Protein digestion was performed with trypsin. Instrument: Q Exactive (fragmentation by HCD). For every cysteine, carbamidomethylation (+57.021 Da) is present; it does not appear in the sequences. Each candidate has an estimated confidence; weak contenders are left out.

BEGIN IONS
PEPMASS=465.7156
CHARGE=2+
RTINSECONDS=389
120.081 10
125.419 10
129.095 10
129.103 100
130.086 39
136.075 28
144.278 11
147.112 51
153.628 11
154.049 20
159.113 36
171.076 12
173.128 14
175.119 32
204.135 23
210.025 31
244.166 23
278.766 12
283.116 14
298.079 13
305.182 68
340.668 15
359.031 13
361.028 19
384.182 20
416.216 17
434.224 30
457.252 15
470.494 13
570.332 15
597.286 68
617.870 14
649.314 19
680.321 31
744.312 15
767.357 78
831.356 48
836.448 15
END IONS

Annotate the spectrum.
y1-H2O = 129.103 | y1-NH3 = 130.086 | imm Y = 136.075 | y1 = 147.112 | a2 = 159.113 | y3 = 305.182 | y4-H2O = 416.216 | y4 = 434.224 | y5 = 597.286 | y6-CH4SO = 680.321 | y6 = 744.312 | y7-CH4SO = 767.357 | y7 = 831.356

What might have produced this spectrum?
* VSM[Oxidation]YEGTK (0.99)

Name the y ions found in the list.
y1, y3, y4, y5, y6 and y7.

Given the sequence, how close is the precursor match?
By calculation the m/z is 465.7155, which means an error of +0.2 ppm.

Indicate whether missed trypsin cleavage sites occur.
The peptide contains none.

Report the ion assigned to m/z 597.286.
The annotation at m/z 597.286 is y5, which stands for the last 5 residues (YEGTK), charge 1+.